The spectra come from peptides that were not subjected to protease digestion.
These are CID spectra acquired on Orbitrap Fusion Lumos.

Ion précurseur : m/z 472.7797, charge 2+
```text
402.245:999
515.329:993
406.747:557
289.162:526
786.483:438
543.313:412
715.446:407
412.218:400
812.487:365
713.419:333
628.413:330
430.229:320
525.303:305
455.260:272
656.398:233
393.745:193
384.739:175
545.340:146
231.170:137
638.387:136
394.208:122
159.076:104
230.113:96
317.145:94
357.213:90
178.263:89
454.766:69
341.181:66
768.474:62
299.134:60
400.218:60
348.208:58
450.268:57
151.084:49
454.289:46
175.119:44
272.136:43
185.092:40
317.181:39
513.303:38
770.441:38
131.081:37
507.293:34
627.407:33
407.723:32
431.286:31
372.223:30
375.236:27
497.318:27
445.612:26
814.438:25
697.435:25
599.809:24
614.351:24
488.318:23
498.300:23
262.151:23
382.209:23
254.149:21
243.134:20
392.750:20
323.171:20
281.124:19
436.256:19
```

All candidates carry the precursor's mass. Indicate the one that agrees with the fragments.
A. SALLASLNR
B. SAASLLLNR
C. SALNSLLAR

SAASLLLNR, choice B. Series b and y, matched ions: 9 for A, 15 for B and 5 for C.

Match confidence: 99%
Fragment ions:
y1 175.12
y2 289.16
y3 402.25
y4 515.33
y5 628.41
y6 715.45
y7 786.48
y7(2+) 393.75
b2 159.08
b3 230.11
b4 317.15
b5 430.23
b6 543.31
b7 656.40
b8 770.44
y2-NH3 272.14
y4-H2O 497.32
y4-NH3 498.30
y6-H2O 697.44
y7-H2O 768.47
y7-H2O(2+) 384.74
b4-H2O 299.13
b5-H2O 412.22
b6-H2O 525.30
b7-H2O 638.39
a2 131.08